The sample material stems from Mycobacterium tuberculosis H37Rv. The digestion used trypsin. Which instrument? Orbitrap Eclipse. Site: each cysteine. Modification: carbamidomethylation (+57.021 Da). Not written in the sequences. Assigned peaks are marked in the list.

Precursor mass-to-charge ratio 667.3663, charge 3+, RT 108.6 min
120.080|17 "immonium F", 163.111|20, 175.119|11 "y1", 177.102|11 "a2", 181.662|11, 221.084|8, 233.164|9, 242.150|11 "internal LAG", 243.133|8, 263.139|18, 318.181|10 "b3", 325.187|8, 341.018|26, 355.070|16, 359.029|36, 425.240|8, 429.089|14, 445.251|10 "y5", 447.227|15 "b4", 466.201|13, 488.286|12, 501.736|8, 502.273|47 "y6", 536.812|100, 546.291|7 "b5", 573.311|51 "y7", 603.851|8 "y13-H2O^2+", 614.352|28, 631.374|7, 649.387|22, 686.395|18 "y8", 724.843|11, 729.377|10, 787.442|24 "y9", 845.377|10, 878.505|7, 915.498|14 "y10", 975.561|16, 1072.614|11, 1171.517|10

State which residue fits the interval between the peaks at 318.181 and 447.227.
Observed 129.046, residue mass 129.043, matched to glutamate (E).

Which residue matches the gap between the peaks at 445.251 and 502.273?
The residue mass of glycine (G) is 57.021, which matches the gap of 57.022.

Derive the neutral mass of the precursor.
The expression (m/z − 1.00728) × 3 evaluates to 1999.077 Da.

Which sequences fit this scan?
GFLEVETPVLQTLAGGAAAR
Certainty: high

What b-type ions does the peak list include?
b3, b4 and b5.